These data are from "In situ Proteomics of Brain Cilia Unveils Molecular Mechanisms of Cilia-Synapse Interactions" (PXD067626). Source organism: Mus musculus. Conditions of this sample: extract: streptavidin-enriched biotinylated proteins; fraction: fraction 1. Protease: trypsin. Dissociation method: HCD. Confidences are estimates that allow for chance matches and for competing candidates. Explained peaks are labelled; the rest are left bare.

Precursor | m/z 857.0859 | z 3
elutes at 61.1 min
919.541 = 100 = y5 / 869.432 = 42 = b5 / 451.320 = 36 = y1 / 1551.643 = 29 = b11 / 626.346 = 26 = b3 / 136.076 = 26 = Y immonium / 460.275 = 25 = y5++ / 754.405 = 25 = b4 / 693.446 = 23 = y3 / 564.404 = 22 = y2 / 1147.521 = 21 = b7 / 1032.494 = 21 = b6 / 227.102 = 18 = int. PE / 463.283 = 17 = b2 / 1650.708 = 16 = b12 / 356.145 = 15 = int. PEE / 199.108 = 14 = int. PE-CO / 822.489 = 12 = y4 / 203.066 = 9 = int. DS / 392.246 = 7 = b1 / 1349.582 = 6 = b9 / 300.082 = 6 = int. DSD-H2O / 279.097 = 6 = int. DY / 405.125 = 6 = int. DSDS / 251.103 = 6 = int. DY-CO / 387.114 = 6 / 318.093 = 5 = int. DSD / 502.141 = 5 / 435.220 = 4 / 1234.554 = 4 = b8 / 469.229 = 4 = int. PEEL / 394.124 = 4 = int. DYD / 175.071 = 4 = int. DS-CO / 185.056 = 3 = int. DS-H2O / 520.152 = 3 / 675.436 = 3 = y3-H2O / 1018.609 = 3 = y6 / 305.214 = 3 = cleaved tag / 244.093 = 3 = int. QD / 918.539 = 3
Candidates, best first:
#1 [TMTpro]-SAYQDYDSDSDVPEELK[TMTpro]	almost certain, 99%
Chemical formula: C99[13C]14H171N21[15N]4O42 | Precursor mass error: -0.2 ppm | Matched intensity: 96% | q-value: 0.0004 | From protein: Syndetin (Vps50, Q8CI71) | Protein positions: 552-568 | Organism: Mus musculus | Neutral mass: 2568.236 Da | Order not shown by the fragments: S10-D11